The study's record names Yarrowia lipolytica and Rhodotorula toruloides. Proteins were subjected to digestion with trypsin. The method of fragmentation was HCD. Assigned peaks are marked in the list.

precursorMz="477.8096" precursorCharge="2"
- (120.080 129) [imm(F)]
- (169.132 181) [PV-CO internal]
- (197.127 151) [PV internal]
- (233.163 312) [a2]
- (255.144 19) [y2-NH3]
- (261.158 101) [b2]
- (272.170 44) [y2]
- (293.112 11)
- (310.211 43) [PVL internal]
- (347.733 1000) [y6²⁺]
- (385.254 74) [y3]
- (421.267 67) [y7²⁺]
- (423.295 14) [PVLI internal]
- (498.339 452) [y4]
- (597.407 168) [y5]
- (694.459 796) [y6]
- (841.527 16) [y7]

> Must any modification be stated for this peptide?
No, none.

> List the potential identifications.
IFPVLIPR
ID confidence: near certain, 99%

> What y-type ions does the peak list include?
y2, y3, y4, y5, y6 and y7.

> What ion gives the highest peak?
The ion at m/z 347.733 is y6²⁺, corresponding to the last 6 residues (PVLIPR), charge 2+.

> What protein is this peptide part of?
eIF-2-alpha kinase activator GCN1 (Rt10032_c01g0019, A0A511K6M4, Rhodotorula toruloides), residues 2125 to 2132; it is shared, with other genes numbering 2.

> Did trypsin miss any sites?
None present.